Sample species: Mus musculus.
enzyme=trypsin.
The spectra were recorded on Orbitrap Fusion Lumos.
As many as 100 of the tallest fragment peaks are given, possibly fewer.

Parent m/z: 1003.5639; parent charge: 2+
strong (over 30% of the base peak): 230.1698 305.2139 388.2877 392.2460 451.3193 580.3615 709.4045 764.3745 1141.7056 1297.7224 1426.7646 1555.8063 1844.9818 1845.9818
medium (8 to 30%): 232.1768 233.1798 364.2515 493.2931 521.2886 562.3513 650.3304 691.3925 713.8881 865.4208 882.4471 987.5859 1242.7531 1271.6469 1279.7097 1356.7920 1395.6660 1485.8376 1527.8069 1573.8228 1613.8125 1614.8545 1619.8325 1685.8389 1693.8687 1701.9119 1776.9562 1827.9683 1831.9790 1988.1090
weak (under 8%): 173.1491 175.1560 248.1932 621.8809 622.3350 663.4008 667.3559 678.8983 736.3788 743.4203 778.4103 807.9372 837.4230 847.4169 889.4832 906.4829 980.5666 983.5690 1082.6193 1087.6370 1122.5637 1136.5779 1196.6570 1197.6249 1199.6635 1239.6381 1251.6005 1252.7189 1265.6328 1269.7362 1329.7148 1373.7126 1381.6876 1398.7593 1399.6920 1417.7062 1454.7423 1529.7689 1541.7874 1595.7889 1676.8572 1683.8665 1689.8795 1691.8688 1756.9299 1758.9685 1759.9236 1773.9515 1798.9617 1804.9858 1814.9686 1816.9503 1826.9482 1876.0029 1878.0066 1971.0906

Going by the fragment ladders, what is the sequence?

A precursor at m/z 1003.5639 with charge 2+ means a neutral mass of 2005.113 Da.

y-ion series, C-terminus onward, starting at 19.018 (water plus a proton):
y1 451.3193: +432.3015 = K(+304.21)
y2 580.3615: +129.0422 = E
y3 709.4045: +129.0430 = E
y4 1141.7056: +432.3011 = K(+304.21)
y5 1242.7531: +101.0475 = T
y6 1356.7920: +114.0389 = N
y7 1485.8376: +129.0456 = E
Taking the last y ion from MH+ leaves 520.28 = a gap, perhaps C + L/I, or D + T, or E + S, after taking off the terminal +304.21

Here is the b series, read from the N-terminus and starting from a proton (1.007):
b1 392.2460: +391.2387 = S with the terminal +304.21
b2 521.2886: +129.0426 = E
b3 650.3304: +129.0418 = E
b4 764.3745: +114.0441 = N
b5 865.4208: +101.0463 = T
b6 1297.7224: +432.3016 = K(+304.21)
b7 1426.7646: +129.0422 = E
b8 1555.8063: +129.0417 = E
Gap from the last b ion to MH+ - H2O: 432.30 = K(+304.21)

The spectrum matches (tmtpro)-SEENTK(tmtpro)EEK(tmtpro), whose calculated mass is 2005.115 Da.

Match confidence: 99%
Labelled peaks:
ion	m/z
intact tag	305.2139
a1	364.2515
b1	392.2460
y1	451.3193
a2	493.2931
b2	521.2886
y2-H2O	562.3513
y2	580.3615
y5²⁺	621.8809
a3	622.3350
b3	650.3304
internal-TK(tmtpro)E	663.4008
y6²⁺	678.8983
y3-H2O	691.3925
y3	709.4045
b7²⁺	713.8881
a4	736.3788
y7²⁺	743.4203
b4	764.3745
b8²⁺	778.4103
y8²⁺	807.9372
a5	837.4230
b5-H2O	847.4169
b5	865.4208
y4	1141.7056
y5	1242.7531
b6-H2O	1279.7097
b6	1297.7224
y6	1356.7920
b7	1426.7646
y7	1485.8376
a8	1527.8069
b8	1555.8063